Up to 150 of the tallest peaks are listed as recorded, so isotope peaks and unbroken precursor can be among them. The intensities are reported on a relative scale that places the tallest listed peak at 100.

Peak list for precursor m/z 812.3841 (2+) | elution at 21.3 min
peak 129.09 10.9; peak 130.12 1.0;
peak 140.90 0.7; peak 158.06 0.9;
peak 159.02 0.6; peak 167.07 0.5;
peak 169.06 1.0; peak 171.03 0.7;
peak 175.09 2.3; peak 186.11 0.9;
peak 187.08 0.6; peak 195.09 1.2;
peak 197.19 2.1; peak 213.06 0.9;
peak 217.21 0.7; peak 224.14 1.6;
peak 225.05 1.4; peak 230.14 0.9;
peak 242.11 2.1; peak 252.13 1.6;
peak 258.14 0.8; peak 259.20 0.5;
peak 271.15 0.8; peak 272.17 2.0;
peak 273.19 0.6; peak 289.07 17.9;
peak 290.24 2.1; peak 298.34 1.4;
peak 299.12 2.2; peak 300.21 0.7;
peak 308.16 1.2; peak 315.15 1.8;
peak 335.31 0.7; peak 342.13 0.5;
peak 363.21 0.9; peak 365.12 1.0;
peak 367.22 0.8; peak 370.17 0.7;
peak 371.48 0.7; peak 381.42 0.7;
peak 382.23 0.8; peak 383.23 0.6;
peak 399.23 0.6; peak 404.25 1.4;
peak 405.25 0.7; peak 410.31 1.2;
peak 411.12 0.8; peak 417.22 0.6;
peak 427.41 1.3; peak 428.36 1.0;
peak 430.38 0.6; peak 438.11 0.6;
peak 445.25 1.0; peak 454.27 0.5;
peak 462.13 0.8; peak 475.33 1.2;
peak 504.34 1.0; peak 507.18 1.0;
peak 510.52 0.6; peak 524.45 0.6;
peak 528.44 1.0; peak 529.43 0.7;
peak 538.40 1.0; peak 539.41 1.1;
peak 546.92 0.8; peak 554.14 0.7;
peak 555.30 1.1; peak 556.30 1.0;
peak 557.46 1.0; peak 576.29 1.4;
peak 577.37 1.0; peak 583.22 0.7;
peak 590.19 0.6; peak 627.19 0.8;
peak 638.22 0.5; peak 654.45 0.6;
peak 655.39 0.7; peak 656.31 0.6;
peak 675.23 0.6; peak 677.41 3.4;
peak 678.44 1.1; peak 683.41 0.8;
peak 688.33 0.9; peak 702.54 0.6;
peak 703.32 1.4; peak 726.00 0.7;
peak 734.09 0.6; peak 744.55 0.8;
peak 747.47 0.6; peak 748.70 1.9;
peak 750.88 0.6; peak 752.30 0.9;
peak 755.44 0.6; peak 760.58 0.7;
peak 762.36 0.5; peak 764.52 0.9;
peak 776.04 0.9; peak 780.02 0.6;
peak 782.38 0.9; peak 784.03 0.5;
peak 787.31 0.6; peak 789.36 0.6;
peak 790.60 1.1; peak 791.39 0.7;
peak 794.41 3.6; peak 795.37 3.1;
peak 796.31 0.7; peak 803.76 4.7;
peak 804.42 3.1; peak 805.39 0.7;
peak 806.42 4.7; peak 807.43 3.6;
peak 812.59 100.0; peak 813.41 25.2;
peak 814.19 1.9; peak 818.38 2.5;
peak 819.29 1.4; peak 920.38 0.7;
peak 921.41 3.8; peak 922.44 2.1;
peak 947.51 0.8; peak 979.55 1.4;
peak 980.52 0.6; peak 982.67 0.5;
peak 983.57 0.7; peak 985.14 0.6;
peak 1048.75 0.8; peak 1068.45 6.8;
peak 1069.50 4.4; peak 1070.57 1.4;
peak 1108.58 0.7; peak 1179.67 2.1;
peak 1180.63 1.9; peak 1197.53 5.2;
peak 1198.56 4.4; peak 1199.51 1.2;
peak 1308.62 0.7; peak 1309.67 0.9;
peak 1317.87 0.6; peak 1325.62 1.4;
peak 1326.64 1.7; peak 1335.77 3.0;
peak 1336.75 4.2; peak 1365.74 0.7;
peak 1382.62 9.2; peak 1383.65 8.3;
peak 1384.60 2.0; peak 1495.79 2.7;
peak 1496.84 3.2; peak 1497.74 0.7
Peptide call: KLGQEFDETTADNR, probability 0.99
Modifications: none
Molecular formula: C67H106N20O27
Backbone bonds with an ion: 13 of 13
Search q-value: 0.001
Source protein: Myelin P2 protein (Pmp2, P24526)
Protein's organism: Mus musculus
Termini: one end was not made by the enzyme
Assigned peaks: 175.09 (y1+) | 224.14 (b2-H2O+) | 242.11 (b2+) | 272.17 (y2-NH3+) | 289.07 (y2+) | 299.12 (b3+) | 404.25 (y3+) | 410.31 (b4-NH3+) | 427.41 (b4+) | 475.33 (y4+) | 538.40 (b5-H2O+) | 576.29 (y5+) | 677.41 (y6+) | 678.44 (y6+ iso1) | 703.32 (b6+) | 748.70 (y13++) | 789.36 (y7-NH3+) | 806.42 (y7+) | 818.38 (b7+) | 819.29 (b7+ iso1) | 921.41 (y8+) | 922.44 (y8+ iso1) | 947.51 (b8+) | 1068.45 (y9+) | 1069.50 (y9+ iso1) | 1197.53 (y10+) | 1198.56 (y10+ iso1) | 1325.62 (y11+) | 1335.77 (b12+) | 1382.62 (y12+) | 1383.65 (y12+ iso1) | 1495.79 (y13+)

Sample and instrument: Sample origin: Mus musculus. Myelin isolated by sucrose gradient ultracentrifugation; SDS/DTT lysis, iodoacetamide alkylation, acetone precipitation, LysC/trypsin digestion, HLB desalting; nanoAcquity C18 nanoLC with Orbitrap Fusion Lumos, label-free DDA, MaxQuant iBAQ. Experimental condition: strain: C57BL/6J; material: sciatic nerve myelin fraction (pooled nerves); extract: myelin isolated by sucrose gradient ultracentrifugation. The digesting enzyme was trypsin. Note that the data were acquired on Orbitrap Fusion Lumos with HCD fragmentation. Low-resolution MS/MS; allow 0.5 m/z on fragment masses.